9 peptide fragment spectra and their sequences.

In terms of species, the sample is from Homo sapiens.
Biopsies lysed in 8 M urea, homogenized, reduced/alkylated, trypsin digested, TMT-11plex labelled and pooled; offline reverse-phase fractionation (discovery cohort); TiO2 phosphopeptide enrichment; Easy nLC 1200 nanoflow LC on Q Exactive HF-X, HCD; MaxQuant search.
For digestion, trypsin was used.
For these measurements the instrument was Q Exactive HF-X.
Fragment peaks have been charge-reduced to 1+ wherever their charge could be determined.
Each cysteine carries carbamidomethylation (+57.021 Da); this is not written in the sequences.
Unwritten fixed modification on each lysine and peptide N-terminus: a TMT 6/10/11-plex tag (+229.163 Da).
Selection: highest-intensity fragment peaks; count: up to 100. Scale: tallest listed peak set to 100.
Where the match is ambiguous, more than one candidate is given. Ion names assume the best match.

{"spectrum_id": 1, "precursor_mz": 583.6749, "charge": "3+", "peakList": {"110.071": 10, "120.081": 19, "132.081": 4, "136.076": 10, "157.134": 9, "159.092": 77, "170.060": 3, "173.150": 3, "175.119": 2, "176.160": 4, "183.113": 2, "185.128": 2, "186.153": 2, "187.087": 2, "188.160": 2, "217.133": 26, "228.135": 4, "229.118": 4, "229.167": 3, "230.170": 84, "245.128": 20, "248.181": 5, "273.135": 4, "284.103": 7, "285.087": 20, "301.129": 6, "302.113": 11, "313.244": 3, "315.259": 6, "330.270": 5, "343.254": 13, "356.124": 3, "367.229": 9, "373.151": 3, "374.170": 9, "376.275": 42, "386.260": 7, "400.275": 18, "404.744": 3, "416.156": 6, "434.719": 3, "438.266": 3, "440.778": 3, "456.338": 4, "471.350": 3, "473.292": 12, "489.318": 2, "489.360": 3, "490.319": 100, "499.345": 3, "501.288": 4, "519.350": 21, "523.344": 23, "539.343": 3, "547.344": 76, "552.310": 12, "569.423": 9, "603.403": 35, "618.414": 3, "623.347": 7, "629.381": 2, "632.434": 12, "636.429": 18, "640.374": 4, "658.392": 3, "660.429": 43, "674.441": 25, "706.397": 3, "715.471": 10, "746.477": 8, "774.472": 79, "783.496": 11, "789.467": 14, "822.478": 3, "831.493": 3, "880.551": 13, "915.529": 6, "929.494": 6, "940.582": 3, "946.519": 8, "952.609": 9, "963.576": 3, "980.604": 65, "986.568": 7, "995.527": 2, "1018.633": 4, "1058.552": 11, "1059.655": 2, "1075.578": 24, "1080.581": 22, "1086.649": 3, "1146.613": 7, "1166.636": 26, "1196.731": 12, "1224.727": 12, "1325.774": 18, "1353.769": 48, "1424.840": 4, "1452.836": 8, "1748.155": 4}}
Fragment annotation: y1 +K (376.275), y2 +N (490.319), y3 +I (603.403), y4 +A (674.441), y5 +D (789.467), b1 +L (343.254), b2 +G (400.275), b3 +F (547.344), b4 +I (660.429), b5 +N (774.472), b7 +WD (1075.578), b8 +A (1146.613), y2-17 (473.292), b7-17 (1058.552), a1 (315.259), a3 (519.350), a4 (632.434), a5 (746.477), AI-28 internal (157.134), AI internal (185.128), IN internal (228.135), NW-28 internal (273.135), NW internal (301.129), WD internal (302.113), WDA internal (373.151), NWD internal (416.156), imm(F) (120.081), imm(W) (159.092), cleaved tag (230.170)
Top candidate: LGFINWDAINK - 0.99
PTMs: only the fixed ones | Intensity explained: 56% | Backbone bonds with an ion: 10 of 10 | Taxon: Homo sapiens

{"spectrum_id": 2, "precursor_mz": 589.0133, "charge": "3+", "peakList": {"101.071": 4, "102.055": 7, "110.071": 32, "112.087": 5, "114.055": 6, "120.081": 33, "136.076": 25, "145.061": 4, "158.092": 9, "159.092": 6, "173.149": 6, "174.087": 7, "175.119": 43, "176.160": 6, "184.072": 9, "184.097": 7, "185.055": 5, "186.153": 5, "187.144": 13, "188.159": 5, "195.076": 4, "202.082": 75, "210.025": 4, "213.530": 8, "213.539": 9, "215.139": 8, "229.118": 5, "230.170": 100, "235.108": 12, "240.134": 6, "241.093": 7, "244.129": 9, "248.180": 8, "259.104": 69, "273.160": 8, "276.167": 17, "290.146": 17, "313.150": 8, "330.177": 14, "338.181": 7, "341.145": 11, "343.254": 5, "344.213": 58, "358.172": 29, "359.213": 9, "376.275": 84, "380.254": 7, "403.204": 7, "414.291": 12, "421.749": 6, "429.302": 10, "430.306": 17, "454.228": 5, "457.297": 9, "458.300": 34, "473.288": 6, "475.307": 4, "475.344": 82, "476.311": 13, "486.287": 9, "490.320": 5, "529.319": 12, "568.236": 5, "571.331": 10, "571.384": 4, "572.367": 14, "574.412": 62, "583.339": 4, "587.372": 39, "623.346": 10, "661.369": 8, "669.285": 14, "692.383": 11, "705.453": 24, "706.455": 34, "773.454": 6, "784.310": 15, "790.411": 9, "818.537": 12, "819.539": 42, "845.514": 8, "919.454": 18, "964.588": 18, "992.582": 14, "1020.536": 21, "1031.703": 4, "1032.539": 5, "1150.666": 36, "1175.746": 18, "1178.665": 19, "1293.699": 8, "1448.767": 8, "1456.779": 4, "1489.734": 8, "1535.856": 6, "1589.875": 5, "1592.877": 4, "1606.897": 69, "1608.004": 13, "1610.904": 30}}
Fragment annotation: y1 +K (376.275), y2 +N (490.320), y3 +P (587.372), y4 +W (773.454), b1 +E (359.213), b3 +EK (845.514), b4 +F (992.582), b5 +W (1178.665), y2-17 (473.288), a4 (964.588), a5 (1150.666), precursor-17^3 (583.339), imm(E) (102.055), imm(F) (120.081), imm(W) (159.092), cleaved tag (230.170)
Top candidate: EEKFWPNK - 0.90
PTMs: only the fixed ones | Intensity explained: 23% | Backbone bonds with an ion: 6 of 7

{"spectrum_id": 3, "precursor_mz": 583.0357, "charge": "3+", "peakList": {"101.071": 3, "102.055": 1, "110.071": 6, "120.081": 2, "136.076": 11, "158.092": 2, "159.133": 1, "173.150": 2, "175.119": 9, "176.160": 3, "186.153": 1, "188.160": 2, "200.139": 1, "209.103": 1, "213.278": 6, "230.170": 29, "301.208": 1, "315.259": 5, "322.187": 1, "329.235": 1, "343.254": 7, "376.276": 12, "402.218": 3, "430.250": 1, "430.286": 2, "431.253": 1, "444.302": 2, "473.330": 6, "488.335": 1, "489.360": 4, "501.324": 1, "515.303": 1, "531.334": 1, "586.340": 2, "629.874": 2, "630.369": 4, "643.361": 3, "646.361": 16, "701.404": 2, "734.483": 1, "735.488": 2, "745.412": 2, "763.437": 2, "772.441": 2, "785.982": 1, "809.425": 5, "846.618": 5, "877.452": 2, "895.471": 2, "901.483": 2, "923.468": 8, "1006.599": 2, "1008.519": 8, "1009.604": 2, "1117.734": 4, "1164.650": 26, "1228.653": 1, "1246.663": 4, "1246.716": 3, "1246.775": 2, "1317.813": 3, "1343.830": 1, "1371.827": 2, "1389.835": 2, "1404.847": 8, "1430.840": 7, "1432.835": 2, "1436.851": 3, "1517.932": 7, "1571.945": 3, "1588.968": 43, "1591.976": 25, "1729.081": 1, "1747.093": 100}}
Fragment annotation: y1 +K (376.276), y2 +L (489.360), y3 +K (846.618), y4^2 +E (488.335), y6 +AA (1117.734), y7 +E (1246.775), y8 +A (1317.813), y9 +S (1404.847), b1 +L (343.254), b2 +S (430.286), b3 +A (501.324), b4 +E (630.369), b5 +A (701.404), b6 +A (772.441), b7 +E (901.483), b8^2 +K (629.874), b9 +L (1371.827), a1 (315.259), a3 (473.330), a9 (1343.830), precursor (1747.093), imm(E) (102.055), cleaved tag (230.170)
Top candidate: LSAEAAEKLK - 0.99
PTMs: only the fixed ones | Intensity explained: 46% | Backbone bonds with an ion: 9 of 9 | Taxon: Homo sapiens

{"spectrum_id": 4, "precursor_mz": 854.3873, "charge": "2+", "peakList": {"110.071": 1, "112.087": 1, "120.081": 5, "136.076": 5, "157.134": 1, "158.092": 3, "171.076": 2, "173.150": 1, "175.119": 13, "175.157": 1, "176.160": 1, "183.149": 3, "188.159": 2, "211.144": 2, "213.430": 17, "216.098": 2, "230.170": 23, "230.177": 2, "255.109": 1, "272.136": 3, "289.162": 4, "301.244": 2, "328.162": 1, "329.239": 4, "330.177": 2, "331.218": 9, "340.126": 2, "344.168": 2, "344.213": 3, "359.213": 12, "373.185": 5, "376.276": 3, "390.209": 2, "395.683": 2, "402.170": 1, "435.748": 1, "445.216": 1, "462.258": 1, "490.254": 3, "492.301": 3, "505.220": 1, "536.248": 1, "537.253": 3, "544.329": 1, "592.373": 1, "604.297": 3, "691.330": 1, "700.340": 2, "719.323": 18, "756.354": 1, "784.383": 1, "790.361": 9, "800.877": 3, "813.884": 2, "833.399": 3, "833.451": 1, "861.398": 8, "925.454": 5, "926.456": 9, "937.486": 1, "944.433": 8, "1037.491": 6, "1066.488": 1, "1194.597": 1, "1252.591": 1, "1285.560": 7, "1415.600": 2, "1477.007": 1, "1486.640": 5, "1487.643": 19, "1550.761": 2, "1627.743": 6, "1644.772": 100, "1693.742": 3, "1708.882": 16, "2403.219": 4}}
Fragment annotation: y1 +R (175.119), y2 +N (289.162), y3 +T (390.209), y5 +FY (700.340), b1 +E (359.213), b2 +M (490.254), b3 +N (604.297), b4 +D (719.323), b5 +A (790.361), b6 +A (861.398), y1-17 (158.092), y2-17 (272.136), y3-17 (373.185), y4-17 (536.248), y8-64 (925.454), y11-64 (1285.560), b7-64 (944.433), a1 (331.218), a2 (462.258), a4 (691.330), a6 (833.399), imm(R-17) (112.087), imm(F) (120.081), imm(Y) (136.076), cleaved tag (230.170)
Top candidate: EMNDAAM[Oxidation]FYTNR - 0.99
PTMs: oxidation on M7 | Intensity explained: 38% | Backbone bonds with an ion: 10 of 11 | Taxon: Homo sapiens

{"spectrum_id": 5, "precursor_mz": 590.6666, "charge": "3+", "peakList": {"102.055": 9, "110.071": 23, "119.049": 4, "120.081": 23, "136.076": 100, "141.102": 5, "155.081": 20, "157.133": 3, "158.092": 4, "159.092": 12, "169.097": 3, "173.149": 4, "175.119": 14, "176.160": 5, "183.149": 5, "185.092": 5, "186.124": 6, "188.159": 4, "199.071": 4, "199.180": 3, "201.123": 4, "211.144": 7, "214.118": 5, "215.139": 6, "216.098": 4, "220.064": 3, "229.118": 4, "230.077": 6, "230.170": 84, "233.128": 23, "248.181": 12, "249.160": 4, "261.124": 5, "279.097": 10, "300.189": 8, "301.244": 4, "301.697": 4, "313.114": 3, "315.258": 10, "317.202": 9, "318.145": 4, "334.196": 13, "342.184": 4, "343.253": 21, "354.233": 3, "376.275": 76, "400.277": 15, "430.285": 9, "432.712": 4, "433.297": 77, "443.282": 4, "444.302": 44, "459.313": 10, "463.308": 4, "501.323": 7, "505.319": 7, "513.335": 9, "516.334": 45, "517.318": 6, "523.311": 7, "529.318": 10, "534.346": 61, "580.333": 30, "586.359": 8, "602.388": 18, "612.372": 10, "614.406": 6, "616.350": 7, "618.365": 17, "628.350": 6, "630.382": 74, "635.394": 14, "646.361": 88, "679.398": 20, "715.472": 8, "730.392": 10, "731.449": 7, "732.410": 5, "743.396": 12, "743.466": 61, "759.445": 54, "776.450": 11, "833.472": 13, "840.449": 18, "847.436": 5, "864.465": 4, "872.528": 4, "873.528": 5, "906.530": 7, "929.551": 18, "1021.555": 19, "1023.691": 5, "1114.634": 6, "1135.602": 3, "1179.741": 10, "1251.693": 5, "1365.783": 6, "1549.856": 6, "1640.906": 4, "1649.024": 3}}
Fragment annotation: y1 +K (376.275), y2 +G (433.297), y3 +T (534.346), y4 +T (635.394), y6 +DN (864.465), b1 +I (343.253), b2 +T (444.302), b3 +W (630.382), b4 +L (743.466), b5 +Y (906.530), b6 +D (1021.555), b7 +N (1135.602), y3-18 (516.334), y3-17 (517.318), y4-17 (618.365), y5-17 (732.410), y6-17 (847.436), b3-18 (612.372), a1 (315.258), a3 (602.388), a4 (715.472), NT internal (216.098), DN internal (230.077), YD internal (279.097), imm(Y) (136.076), imm(W) (159.092), cleaved tag (230.170)
Top candidate: ITWLYDNTTGK - 0.99
PTMs: only the fixed ones | Intensity explained: 53% | Backbone bonds with an ion: 10 of 10 | Taxon: Homo sapiens

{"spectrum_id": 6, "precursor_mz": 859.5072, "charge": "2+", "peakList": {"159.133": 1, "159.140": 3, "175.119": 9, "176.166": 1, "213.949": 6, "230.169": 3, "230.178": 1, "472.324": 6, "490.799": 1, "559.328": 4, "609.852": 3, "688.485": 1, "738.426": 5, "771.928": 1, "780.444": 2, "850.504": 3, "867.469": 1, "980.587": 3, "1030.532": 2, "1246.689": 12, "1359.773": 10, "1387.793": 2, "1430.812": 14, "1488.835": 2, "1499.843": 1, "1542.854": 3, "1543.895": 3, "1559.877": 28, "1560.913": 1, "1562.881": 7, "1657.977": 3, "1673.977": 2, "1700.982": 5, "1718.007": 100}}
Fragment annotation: y1 +R (175.119), y4 +LAL (472.324), y6 +HE (738.426), y7 +E (867.469), y8 +Y (1030.532), y9 +K (1387.793), b2 +TK (688.485), b4 +YE (980.587), b5^2 +H (559.328), b6 +E (1246.689), b7 +L (1359.773), b8 +A (1430.812), b9 +L (1543.895), precursor-18^2 (850.504), precursor (1718.007), cleaved tag (230.169)
Top candidate: TKYEHELALR - 0.99
PTMs: only the fixed ones | Intensity explained: 71% | Backbone bonds with an ion: 9 of 9 | Taxon: Homo sapiens

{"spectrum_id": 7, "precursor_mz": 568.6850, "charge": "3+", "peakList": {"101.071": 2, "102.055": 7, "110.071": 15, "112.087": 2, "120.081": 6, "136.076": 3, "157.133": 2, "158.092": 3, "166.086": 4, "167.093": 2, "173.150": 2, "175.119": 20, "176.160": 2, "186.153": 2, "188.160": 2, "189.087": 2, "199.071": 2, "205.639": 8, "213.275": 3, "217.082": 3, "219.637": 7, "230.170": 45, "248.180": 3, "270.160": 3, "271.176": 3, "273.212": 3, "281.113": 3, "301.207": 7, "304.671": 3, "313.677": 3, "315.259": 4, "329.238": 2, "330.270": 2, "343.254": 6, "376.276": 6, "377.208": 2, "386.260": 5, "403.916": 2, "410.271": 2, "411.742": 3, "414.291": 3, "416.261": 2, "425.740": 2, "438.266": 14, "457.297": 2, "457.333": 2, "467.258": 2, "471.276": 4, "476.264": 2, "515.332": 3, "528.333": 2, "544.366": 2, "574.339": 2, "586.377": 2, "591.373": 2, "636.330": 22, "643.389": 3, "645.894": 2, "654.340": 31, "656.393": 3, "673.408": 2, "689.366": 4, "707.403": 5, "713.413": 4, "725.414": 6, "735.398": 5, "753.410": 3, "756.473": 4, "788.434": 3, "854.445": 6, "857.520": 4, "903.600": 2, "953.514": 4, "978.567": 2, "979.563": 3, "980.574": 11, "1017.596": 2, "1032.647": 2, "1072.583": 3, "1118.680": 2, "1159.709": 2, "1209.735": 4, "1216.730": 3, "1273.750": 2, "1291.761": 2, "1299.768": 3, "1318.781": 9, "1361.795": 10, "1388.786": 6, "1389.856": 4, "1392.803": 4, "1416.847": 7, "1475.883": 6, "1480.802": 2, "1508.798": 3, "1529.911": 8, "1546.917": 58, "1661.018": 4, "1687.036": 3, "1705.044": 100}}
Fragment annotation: y1 +R (175.119), y8 (1118.680), y11 +ATA (1361.795), b1 +L (343.254), b2 +A (414.291), b4 +TA (586.377), b5 +S (673.408), b7 +EK (1159.709), b8 +G (1216.730), b10 +TV (1416.847), y1-17 (158.092), y2-17 (271.176), b9-18 (1299.768), a1 (315.259), imm(E) (102.055), imm(R-17) (112.087), cleaved tag (230.170)
Top candidate: LATASEKGTVIR - 0.90
PTMs: only the fixed ones | Intensity explained: 20% | Backbone bonds with an ion: 8 of 11 | Taxon: Homo sapiens

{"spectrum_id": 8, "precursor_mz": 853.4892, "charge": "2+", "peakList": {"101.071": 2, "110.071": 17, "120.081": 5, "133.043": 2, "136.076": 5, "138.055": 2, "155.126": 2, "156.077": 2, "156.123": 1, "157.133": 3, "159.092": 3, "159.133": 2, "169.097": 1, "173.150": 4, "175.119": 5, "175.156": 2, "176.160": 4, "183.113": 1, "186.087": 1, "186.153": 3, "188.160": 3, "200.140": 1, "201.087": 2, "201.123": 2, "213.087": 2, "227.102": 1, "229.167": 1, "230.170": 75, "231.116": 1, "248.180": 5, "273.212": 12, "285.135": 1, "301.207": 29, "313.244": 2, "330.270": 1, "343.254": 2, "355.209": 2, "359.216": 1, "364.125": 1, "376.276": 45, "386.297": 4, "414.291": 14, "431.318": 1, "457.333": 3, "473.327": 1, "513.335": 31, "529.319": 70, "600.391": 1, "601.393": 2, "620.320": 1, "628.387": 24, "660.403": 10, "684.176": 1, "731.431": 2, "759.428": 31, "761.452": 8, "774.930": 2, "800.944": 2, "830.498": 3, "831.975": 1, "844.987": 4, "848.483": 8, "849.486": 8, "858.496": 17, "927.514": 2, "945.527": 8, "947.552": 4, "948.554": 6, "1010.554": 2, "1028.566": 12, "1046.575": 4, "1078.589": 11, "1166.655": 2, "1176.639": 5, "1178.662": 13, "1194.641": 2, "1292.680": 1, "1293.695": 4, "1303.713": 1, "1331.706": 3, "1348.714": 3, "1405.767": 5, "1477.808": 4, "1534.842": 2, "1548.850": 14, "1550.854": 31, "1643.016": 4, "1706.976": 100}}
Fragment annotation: y1 +K (376.276), y2 +H (513.335), y3 +F (660.403), y4 +T (761.452), y5 +S (848.483), y6 +V (947.552), y7 +M (1078.589), y9 +DV (1292.680), y10 +L (1405.767), b1 +A (301.207), b2 +L (414.291), b3 +D (529.319), b4 +V (628.387), b5 +M (759.428), b6 +V (858.496), b7 +S (945.527), b8 +T (1046.575), b7-18 (927.514), b8-18 (1028.566), a1 (273.212), a2 (386.297), a4 (600.391), a5 (731.431), a6 (830.498), VM internal (231.116), FH internal (285.135), imm(H) (110.071), imm(F) (120.081), cleaved tag (230.170), y5 iso1 (849.486)
Top candidate: ALDVMVSTFHK - 0.99
PTMs: only the fixed ones | Intensity explained: 62% | Backbone bonds with an ion: 10 of 10 | Taxon: Homo sapiens

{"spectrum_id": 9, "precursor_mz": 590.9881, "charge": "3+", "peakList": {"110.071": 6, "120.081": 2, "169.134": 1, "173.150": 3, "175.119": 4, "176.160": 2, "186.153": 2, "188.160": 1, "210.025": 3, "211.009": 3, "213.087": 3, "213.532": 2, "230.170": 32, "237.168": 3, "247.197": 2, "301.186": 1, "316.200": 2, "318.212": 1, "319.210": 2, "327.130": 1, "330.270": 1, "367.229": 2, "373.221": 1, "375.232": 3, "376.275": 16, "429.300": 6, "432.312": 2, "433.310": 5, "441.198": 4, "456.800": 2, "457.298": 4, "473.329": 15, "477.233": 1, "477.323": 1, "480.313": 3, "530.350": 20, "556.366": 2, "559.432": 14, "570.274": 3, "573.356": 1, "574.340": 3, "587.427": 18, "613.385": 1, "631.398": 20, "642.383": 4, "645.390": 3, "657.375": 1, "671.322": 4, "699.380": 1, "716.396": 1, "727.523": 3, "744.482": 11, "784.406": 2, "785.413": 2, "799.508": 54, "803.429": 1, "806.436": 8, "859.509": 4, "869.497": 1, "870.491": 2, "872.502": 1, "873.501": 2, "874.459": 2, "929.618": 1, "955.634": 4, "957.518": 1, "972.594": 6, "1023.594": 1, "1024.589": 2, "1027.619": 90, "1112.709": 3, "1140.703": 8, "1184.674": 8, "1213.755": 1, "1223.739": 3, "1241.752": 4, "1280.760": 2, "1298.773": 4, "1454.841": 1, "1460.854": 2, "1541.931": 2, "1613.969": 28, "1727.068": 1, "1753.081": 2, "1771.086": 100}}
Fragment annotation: y1 +R (175.119), y5 (570.274), y6 +T (671.322), y7 +L (784.406), b2 +NL (457.298), b3 +V (556.366), b4 +C (716.396), b5 +S (803.429), b6 +A (874.459), b5-18 (785.413), a2 (429.300), imm(H) (110.071), cleaved tag (230.170)
Top candidate: NLVCSALLTGSNHR - 0.90
PTMs: only the fixed ones | Intensity explained: 11% | Backbone bonds with an ion: 9 of 13 | Taxon: Homo sapiens